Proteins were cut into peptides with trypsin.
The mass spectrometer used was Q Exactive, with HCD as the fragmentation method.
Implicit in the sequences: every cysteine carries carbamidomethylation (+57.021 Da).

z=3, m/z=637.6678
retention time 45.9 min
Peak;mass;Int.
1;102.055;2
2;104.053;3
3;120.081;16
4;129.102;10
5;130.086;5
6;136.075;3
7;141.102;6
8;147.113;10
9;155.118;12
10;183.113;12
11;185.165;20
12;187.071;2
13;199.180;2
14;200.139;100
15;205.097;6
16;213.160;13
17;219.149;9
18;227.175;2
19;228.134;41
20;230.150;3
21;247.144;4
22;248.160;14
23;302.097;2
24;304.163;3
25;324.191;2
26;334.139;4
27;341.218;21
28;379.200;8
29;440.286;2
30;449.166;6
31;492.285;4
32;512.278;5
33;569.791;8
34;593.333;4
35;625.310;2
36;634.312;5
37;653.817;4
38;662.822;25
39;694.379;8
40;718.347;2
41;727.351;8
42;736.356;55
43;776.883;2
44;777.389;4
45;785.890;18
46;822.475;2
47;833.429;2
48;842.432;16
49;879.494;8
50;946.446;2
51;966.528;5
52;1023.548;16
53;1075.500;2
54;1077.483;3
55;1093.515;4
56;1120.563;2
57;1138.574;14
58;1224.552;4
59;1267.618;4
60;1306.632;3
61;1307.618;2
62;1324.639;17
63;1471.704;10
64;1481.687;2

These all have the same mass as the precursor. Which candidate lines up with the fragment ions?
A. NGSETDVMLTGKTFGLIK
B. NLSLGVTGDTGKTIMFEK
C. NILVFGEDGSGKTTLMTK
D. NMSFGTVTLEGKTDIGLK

NILVFGEDGSGKTTLMTK, option C. Totals of matched b and y ions: 2 for A, 3 for B, 24 for C and 2 for D.

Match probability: 0.99
Labelled peaks: 102.055 -> imm E, 104.053 -> imm M, 120.081 -> imm F, 129.102 -> y1-H2O, 130.086 -> y1-NH3, 147.113 -> y1, 185.165 -> internal LV-CO, 187.071 -> internal GE, 199.180 -> internal IL-CO, 200.139 -> a2, 205.097 -> internal FG, 213.160 -> internal LV, 219.149 -> internal VF-CO, 227.175 -> internal IL, 228.134 -> b2, 230.150 -> y2-H2O, 247.144 -> internal VF, 248.160 -> y2, 302.097 -> internal GED, 304.163 -> internal VFG, 324.191 -> b3-NH3, 334.139 -> internal FGE, 341.218 -> b3, 379.200 -> y3, 440.286 -> b4, 449.166 -> internal FGED, 492.285 -> y4, 512.278 -> y10^2+, 569.791 -> y11^2+, 593.333 -> y5, 625.310 -> y12-H2O^2+, 634.312 -> y12^2+, 653.817 -> y13-H2O^2+, 662.822 -> y13^2+, 694.379 -> y6, 727.351 -> y14-H2O^2+, 736.356 -> y14^2+, 776.883 -> y15-H2O^2+, 777.389 -> y15-H2O^2+ isotope, 785.890 -> y15^2+, 822.475 -> y7, 833.429 -> y16-H2O^2+, 842.432 -> y16^2+, 879.494 -> y8, 966.528 -> y9, 1023.548 -> y10, 1120.563 -> y11-H2O, 1138.574 -> y11, 1267.618 -> y12, 1306.632 -> y13-H2O, 1307.618 -> y13-NH3, 1324.639 -> y13, 1471.704 -> y14